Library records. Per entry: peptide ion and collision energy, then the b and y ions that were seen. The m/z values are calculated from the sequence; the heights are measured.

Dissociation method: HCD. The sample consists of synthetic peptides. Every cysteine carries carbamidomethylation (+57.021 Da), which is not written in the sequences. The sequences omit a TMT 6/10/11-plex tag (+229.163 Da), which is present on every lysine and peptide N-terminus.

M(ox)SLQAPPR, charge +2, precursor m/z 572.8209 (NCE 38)
{175.119, 482} y1
{272.172, 143} y2
{369.224, 731} y3
{377.206, 125} b1
{440.262, 250} y4
{464.238, 89} b2
{568.320, 178} y5
{577.322, 161} b3
{681.404, 678} y6
{705.380, 303} b4
{768.436, 624} y7
{776.417, 999} b5

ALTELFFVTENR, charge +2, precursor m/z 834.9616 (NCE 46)
{175.119, 679} y1
{289.162, 490} y2
{301.207, 909} b1
{414.291, 370} b2
{418.204, 70} y3
{515.339, 300} b3
{519.252, 100} y4
{618.321, 50} y5
{644.382, 999} b4
{757.466, 569} b5
{765.389, 60} y6
{904.534, 220} b6
{912.457, 40} y7
{1025.542, 50} y8
{1051.603, 30} b7
{1154.584, 20} y9
{1255.632, 20} y10
{1368.716, 10} y11

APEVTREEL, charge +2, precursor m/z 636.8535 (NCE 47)
{132.102, 150} y1
{261.145, 10} y2
{301.207, 979} b1
{324.172, 10} y5^2+
{398.260, 60} b2
{442.264, 80} b6^2+
{527.303, 999} b3
{546.288, 70} y4
{571.306, 20} b8^2+
{626.371, 340} b4
{647.336, 50} y5
{727.419, 90} b5
{746.404, 130} y6
{875.447, 60} y7
{972.500, 170} y8

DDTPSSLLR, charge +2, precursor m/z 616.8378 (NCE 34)
{175.119, 879} y1
{288.203, 40} y2
{345.197, 250} b1
{401.287, 30} y3
{460.224, 999} b2
{488.319, 20} y4
{561.272, 330} b3
{575.351, 20} y5
{672.404, 240} y6
{745.357, 70} b5
{773.452, 629} y7
{832.389, 290} b6
{888.479, 190} y8
{945.473, 320} b7
{1058.557, 160} b8

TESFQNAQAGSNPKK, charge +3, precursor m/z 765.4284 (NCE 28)
{331.218, 300} b1
{376.276, 599} y1
{415.797, 779} y3^2+
{460.260, 529} b2
{472.818, 290} y4^2+
{516.334, 180} y5^2+
{544.845, 340} y6^2+
{547.292, 779} b3
{580.364, 360} y7^2+
{644.393, 220} y8^2+
{679.911, 170} y9^2+
{694.361, 749} b4
{733.534, 120} y2
{736.933, 200} y10^2+
{800.962, 120} y11^2+
{822.419, 889} b5
{830.586, 999} y3
{874.496, 120} y12^2+
{918.012, 120} y13^2+
{936.462, 629} b6
{944.629, 260} y4
{960.005, 130} b14^2+
{982.534, 140} y14^2+
{1007.500, 659} b7
{1031.661, 190} y5
{1088.683, 569} y6
{1135.558, 420} b8
{1159.720, 490} y7
{1206.595, 210} b9
{1263.617, 90} b10
{1287.779, 160} y8
{1350.649, 70} b11
{1358.816, 110} y9
{1464.692, 150} b12
{1472.859, 90} y10